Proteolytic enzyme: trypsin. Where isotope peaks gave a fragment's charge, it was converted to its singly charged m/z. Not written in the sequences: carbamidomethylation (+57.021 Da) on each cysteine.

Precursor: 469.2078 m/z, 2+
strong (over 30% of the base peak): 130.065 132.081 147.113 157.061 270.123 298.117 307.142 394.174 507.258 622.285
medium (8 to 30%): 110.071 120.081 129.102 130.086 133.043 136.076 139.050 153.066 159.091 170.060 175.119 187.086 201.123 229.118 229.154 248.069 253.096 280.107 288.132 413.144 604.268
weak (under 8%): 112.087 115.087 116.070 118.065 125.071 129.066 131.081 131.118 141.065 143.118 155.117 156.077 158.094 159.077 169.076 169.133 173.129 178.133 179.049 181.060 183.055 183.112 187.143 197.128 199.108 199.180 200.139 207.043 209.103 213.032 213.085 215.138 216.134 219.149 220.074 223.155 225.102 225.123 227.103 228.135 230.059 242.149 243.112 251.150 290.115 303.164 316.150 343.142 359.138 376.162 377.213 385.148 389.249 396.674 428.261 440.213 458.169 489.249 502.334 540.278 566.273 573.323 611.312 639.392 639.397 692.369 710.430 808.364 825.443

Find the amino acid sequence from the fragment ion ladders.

Given a precursor m/z of 469.2078 and a charge of 2+, the neutral mass equals 936.401 Da.

y ladder from the C-terminus, baseline water + proton = 19.018:
y1 147.113: +128.095 = K
y2 307.142: +160.029 = C(+57.02)
y3 394.174: +87.032 = S
y4 507.258: +113.084 = L/I
y5 622.285: +115.027 = D
y6 808.364: +186.079 = W
From the end of the y ladder to the whole peptide (MH+): 129.04 = E

The peptide in the match is EWDLSCK, at 936.401 Da by calculation. Note that the steps do not separate L from I.

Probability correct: 0.99
Peak assignments:
* 147.113 = y1
* 307.142 = y2
* 394.174 = y3
* 507.258 = y4
* 622.285 = y5
* 808.364 = y6
* 129.102 = y1-H2O
* 130.086 = y1-NH3
* 290.115 = y2-NH3
* 376.162 = y3-H2O
* 489.249 = y4-H2O
* 604.268 = y5-H2O
* 298.117 = b2-H2O
* 413.144 = b3-H2O
* 288.132 = a2
* 316.150 = internal DLS
* 133.043 = immonium C(cam)
* 159.091 = immonium W